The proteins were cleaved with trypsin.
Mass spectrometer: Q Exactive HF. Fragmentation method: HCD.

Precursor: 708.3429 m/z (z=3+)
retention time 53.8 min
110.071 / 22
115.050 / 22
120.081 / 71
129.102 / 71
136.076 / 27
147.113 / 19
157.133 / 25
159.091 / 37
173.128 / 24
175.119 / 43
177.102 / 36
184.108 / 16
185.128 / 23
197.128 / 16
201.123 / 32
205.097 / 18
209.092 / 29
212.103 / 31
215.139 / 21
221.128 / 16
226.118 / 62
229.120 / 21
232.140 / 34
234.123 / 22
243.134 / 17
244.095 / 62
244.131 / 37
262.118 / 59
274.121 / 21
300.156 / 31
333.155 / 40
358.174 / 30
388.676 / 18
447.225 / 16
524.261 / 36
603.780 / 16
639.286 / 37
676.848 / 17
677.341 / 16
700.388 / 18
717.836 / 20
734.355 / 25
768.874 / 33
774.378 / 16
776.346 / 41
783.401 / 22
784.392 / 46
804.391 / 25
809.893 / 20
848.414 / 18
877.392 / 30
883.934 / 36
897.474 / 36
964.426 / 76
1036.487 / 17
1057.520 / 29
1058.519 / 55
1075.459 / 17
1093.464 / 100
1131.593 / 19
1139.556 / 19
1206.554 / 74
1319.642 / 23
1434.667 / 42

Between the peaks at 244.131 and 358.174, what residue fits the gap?
The separation is 114.043, consistent with asparagine (N) at residue mass 114.043.

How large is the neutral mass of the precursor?
A neutral mass of 2122.007 Da follows from (m/z − 1.00728) × 3.

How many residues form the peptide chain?
Number of residues: 17.

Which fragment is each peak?
y1 +R at 175.119; y3 +YW at 524.261; y4 +D at 639.286; y5 +H at 776.346; y5^2+ at 388.676; y6 +T at 877.392; y7 +S at 964.426; y8 +E at 1093.464; y9 +I at 1206.554; y9^2+ at 603.780; y10 +I at 1319.642; y11 +D at 1434.667; y11^2+ at 717.836; y12^2+ +I at 774.378; y13^2+ +A at 809.893; b2 +DK at 244.131; b3 +N at 358.174; b7 at 804.391; y8-18 at 1075.459; b2-18 at 226.118; b13-17^2+ at 734.355; int(AI-28) at 157.133; int(AI) at 185.128; int(ID-28) at 201.123; int(IE-28) at 215.139; int(ID) at 229.120; int(NF-28) at 234.123; int(IE) at 243.134; int(NF) at 262.118; int(AID) at 300.156; int(NFA) at 333.155; int(FAID) at 447.225; imm H at 110.071; imm F at 120.081; imm Y at 136.076; imm W at 159.091

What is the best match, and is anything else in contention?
{"DKNFAIDIIESTHDYWR": "secure, 99%"}

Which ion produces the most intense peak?
m/z 1093.464 is identified as y8, representing the last 8 residues (ESTHDYWR), charge 1+.

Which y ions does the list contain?
y1, y3, y4, y5, y6, y7, y8, y9, y10, y11, y12 and y13.

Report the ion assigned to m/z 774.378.
Identity of m/z 774.378: y12^2+ - the last 12 residues (IDIIESTHDYWR), charge 2+.

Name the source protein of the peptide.
Inorganic pyrophosphatase (PPA1, P37980), residues 212 to 228.